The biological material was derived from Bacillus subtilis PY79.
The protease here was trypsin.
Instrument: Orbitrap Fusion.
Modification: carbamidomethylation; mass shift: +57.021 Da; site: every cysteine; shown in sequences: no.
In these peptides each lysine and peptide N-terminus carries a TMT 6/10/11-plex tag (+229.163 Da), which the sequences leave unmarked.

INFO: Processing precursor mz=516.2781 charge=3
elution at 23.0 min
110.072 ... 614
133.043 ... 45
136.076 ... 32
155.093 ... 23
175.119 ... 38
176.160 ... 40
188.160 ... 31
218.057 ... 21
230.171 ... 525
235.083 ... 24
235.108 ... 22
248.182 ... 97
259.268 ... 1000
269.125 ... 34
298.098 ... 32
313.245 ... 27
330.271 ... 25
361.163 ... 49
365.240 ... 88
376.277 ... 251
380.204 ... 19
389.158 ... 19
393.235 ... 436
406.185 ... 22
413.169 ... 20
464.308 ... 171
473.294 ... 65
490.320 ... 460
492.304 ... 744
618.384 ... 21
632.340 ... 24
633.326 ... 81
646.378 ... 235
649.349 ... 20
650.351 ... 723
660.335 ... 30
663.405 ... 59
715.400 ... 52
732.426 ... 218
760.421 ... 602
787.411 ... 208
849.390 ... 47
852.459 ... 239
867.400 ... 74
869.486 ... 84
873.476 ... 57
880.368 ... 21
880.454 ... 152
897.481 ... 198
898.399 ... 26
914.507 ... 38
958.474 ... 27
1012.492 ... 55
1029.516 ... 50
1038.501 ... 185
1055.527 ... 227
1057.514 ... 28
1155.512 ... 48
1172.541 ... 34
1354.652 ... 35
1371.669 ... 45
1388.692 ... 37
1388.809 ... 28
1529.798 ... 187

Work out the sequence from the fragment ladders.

Neutral mass 1545.812 Da (precursor m/z 516.2781, 3+).

From the C-terminus, the y series, with water plus one proton (19.018) as its origin:
y1 376.277: +357.259 = K(+229.16)
y2 490.320: +114.043 = N
y3 650.351: +160.031 = C(+57.02)
y4 787.411: +137.060 = H
y6 958.474: +171.063 = a gap that may be G + N (this step gives no order)
y7 1055.527: +97.053 = P
Going from the last y ion to the whole peptide (MH+): 491.29 = a gap that may be V + Y, after taking off the terminal +229.16 (this step gives no order)

b ladder from the N-terminus, baseline proton = 1.007:
b1 393.235: +392.228 = Y with the terminal +229.16
b2 492.304: +99.069 = V
b4 646.378: +154.074 = a gap that may be G + P (this step gives no order)
b5 760.421: +114.043 = N
b6 897.481: +137.060 = H
b7 1057.514: +160.033 = C(+57.02)
Taking water and the last b ion from MH+ leaves 471.30 = a gap that may be K(+229.16) + N (this step gives no order)

The complement of y 958.474 lies 57.02 from b 646.378: G

The peptide comes out as YVPGNHCNK, calculated mass 1545.813 Da.

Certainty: 99%
What each peak is: 376.277: y1+ +K; 490.320: y2+ +N; 650.351: y3+ +C; 787.411: y4+ +H; 958.474: y6+ +GN; 1055.527: y7+ +P; 393.235: b1+ +Y; 492.304: b2+ +V; 646.378: b4+ +PG; 760.421: b5+ +N; 897.481: b6+ +H; 1057.514: b7+ +C; 473.294: y2-NH3+; 632.340: y3-H2O+; 633.326: y3-NH3+; 1038.501: y7-NH3+; 880.454: b6-NH3+; 365.240: a1+; 464.308: a2+; 618.384: a4+; 732.426: a5+; 869.486: a6+; 1029.516: a7+; 269.125: internal PGN; 298.098: internal HC; 406.185: internal PGNH; 110.072: imm(H); 133.043: imm(C(cam)); 136.076: imm(Y); 230.171: whole tag